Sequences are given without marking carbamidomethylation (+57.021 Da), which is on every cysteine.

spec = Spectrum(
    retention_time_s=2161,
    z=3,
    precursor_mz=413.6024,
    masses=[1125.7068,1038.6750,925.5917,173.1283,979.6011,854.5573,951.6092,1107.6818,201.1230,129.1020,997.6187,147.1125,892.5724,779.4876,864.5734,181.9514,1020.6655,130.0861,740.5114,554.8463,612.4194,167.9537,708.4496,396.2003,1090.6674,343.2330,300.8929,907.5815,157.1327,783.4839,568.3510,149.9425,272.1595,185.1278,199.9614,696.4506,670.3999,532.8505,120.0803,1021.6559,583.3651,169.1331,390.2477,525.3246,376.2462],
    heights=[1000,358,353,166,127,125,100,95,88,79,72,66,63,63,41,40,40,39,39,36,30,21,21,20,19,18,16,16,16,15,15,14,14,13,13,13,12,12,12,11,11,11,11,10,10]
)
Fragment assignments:
y1+: 147.1125
y3+: 343.2330
y5+: 612.4194
y6+: 740.5114
y7+: 854.5573
y8+: 925.5917
y9+: 1038.6750
y10+: 1125.7068
b2+: 201.1230
b7+: 783.4839
y1-H2O+: 129.1020
y1-NH3+: 130.0861
y9-NH3+: 1021.6559
y10-NH3++: 554.8463
a2+: 173.1283
int(LA-CO): 157.1327
int(LA): 185.1278
int(SLA): 272.1595
Suggested sequence: LSLANKRLPVK
Posterior probability: 0.99
Elemental formula: C56H103N17O14; Monoisotopic mass: 1237.7870 Da; Precursor error: -1.3 ppm; Share of listed intensity explained: 73%; Bonds covered: 9 of 10; Source protein: U3 small nucleolar RNA-associated protein NOL7 (NOL7, Q9UMY1); Organism: Homo sapiens; Residues whose order the peaks leave open: P9-V10

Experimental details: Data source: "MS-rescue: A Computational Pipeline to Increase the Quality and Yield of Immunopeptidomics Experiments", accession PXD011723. Species: Homo sapiens. Immunopeptidomics of the Jurkat T-cell leukemia line, in which HLA class I peptides were isolated after cell lysis with different detergents at concentrations above or below their critical micelle concentration. The data serve to test a computational pipeline that refines peptide-spectrum assignment using the HLA allele binding specificities of the cell line. The peptides were measured without protease digestion. Acquisition was done on Orbitrap Fusion Lumos.